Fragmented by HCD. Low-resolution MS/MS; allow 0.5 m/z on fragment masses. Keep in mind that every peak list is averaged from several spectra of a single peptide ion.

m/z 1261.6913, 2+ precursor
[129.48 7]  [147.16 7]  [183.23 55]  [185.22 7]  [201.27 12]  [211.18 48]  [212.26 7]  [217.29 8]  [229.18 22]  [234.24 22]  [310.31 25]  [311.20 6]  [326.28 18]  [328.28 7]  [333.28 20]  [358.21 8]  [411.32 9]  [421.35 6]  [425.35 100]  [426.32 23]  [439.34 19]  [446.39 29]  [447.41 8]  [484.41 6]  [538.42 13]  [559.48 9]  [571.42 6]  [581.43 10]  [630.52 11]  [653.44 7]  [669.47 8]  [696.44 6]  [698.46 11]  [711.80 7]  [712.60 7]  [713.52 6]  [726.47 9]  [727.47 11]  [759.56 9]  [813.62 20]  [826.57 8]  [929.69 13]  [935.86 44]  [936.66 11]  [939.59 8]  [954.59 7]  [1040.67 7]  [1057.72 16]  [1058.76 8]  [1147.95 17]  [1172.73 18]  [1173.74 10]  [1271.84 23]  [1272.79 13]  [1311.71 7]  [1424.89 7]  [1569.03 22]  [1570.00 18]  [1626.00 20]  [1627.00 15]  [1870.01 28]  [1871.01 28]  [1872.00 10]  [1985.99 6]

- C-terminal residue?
  K = lysine.

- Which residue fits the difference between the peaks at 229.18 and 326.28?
  The observed gap, 97.10, agrees with the residue mass of proline (P), 97.05.

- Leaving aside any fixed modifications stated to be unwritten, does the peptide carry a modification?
  Nope.

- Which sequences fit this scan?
  VEPIVDPFGPSIVDQGLEAIIVSK [very strong]

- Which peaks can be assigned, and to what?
  147.16 [y1], 201.27 [a2], 211.18 [b2-H2O], 217.29 [y2-NH3], 229.18 [b2], 234.24 [y2], 326.28 [b3], 333.28 [y3], 411.32 [a4], 421.35 [b4-H2O], 439.34 [b4], 446.39 [y4], 447.41 [y4 isotope], 538.42 [b5], 559.48 [y5], 630.52 [y6], 653.44 [b6], 727.47 [y14-H2O++], 759.56 [y7], 813.62 [y16++], 929.69 [y9], 935.86 [y18++], 954.59 [b9], 1040.67 [y10-NH3], 1057.72 [y10], 1058.76 [y10 isotope], 1147.95 [y22++], 1172.73 [y11], 1173.74 [y11 isotope], 1271.84 [y12], 1272.79 [y12 isotope], 1569.03 [y15], 1570.00 [y15 isotope], 1626.00 [y16], 1627.00 [y16 isotope], 1870.01 [y18], 1871.01 [y18 isotope]

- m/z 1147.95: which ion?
  m/z 1147.95 is labelled y22++, which refers to the last 22 residues (PIVDPFGPSIVDQGLEAIIVSK), charge 2+.

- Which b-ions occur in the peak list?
  b2, b3, b4, b5, b6 and b9.